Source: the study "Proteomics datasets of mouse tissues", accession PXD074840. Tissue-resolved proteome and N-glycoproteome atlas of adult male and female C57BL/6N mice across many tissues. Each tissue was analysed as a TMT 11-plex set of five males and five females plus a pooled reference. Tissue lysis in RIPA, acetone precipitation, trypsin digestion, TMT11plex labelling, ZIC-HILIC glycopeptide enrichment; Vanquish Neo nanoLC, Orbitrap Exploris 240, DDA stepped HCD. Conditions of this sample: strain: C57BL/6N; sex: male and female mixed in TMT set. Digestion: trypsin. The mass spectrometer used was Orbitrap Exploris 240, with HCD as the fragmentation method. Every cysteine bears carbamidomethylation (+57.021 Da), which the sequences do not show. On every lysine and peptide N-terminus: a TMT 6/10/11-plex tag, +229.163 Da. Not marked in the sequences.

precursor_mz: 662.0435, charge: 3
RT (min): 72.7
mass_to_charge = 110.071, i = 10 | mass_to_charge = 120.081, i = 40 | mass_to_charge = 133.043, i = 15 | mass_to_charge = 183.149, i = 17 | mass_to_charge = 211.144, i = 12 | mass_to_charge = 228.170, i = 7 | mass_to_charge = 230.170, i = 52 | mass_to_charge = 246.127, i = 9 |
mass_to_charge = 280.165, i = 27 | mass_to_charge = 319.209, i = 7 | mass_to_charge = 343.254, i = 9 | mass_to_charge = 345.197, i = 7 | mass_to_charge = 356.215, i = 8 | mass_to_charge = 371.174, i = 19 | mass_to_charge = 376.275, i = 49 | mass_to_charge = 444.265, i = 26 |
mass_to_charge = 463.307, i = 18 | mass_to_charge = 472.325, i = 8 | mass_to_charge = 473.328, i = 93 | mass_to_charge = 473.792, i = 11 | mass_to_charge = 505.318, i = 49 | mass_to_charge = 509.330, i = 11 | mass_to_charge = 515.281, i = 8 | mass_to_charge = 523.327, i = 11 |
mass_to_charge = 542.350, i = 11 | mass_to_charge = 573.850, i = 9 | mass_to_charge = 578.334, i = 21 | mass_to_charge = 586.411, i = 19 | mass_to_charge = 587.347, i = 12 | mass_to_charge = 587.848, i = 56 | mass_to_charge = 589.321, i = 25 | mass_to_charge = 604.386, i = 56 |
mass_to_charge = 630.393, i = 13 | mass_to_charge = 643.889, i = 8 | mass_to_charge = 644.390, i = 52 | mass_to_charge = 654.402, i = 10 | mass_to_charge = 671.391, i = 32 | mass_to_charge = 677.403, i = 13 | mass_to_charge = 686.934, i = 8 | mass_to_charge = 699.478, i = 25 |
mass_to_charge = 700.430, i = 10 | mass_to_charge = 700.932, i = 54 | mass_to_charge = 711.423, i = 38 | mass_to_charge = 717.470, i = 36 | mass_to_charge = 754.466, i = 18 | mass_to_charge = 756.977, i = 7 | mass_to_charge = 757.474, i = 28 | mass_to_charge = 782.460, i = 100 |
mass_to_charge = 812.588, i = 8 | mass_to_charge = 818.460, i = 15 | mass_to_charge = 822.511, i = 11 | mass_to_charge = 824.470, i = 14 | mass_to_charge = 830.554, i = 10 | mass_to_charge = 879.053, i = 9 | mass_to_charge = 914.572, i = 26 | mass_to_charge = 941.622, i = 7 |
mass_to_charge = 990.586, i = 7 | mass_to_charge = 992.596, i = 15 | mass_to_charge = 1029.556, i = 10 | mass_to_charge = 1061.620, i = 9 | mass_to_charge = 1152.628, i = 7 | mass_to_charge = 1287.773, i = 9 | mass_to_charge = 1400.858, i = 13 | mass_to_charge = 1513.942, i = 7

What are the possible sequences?
AIQEFQTLFVDSK (confident, 98%)

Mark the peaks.
y1 at 376.275; y2 at 463.307; y3 at 578.334; y4 at 677.403; y5 at 824.470; b3 at 542.350; b4 at 671.391; b5 at 818.460; b7-H2O at 1029.556; Imm-F at 120.081; whole tag at 230.170
Looks chimeric with: DVPLGAPLCIIVEK [z=3] - b2 at 444.265; y2 at 505.318; y3 at 604.386; b4 at 654.402; b5 at 711.423; y4 at 717.470; b6 at 782.460; y5 at 830.554; y6 at 990.586; b8 at 992.596; b9 at 1152.628